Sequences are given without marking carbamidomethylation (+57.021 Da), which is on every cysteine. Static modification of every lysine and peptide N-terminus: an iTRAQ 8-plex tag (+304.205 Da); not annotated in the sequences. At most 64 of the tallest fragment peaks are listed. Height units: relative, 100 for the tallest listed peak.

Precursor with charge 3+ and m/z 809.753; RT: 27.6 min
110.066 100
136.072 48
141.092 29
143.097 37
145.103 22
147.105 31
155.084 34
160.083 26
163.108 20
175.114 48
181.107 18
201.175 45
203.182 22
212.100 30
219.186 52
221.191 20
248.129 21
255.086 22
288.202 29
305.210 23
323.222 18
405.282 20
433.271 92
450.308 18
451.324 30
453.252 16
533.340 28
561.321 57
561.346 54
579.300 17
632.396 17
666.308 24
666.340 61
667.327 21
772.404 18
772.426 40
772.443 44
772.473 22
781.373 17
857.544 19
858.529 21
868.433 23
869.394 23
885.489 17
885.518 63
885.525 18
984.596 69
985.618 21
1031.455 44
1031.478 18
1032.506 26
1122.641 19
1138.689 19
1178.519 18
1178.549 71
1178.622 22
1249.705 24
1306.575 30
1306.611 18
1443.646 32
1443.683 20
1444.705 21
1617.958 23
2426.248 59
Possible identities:
1. QQPNLVHQFYSDSSSMVR [99%]
Intensity explained: 30% | Backbone bonds with an ion: 10 of 17 | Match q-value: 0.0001 | Observed mass: 2426.237 Da
Matched peaks:
  433.271 b(1)
  984.596 b(6)
  885.518 b(5)
  666.340 y(6)
  561.321 b(2)
  1031.455 y(9)
  772.426 b(4)
  1443.646 y(12)
  1306.575 y(11)
  533.340 a(2)
  1249.705 b(8)
  405.282 a(1)
  1178.519 y(10)
  579.300 y(5)
  453.252 internal QPNL

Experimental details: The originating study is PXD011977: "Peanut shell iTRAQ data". Sample from Arachis hypogaea. Recorded for this sample: run type: fraction series; material: shell; extract: high-pH reversed-phase peptide fraction; itraq channels: mixed treatment conditions. Peptides were produced with trypsin as the protease. Data acquired on TripleTOF 5600.